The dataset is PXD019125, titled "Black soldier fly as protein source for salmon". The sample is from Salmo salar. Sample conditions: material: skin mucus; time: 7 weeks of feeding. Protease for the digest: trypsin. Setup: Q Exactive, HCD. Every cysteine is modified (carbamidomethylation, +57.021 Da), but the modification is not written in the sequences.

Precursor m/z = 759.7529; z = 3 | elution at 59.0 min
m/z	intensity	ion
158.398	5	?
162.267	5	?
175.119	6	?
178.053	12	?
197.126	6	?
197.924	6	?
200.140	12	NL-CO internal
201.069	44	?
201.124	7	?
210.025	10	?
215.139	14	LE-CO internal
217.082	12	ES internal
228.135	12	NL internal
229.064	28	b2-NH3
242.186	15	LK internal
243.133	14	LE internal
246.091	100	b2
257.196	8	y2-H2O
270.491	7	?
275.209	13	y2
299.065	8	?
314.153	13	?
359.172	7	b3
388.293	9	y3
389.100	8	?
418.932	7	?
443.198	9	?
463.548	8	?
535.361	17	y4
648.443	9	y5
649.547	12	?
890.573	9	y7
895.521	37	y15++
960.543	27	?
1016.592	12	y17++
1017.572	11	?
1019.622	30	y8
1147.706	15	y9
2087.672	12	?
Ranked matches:
- MNLESEIEALKEELIFLKK: 99%
Theoretical neutral mass: 2276.2338 Da | Mass error: +1.4 ppm | Share of listed intensity explained: 62% | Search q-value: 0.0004 | Organism: Salmo salar | Observed mass: 2276.237 Da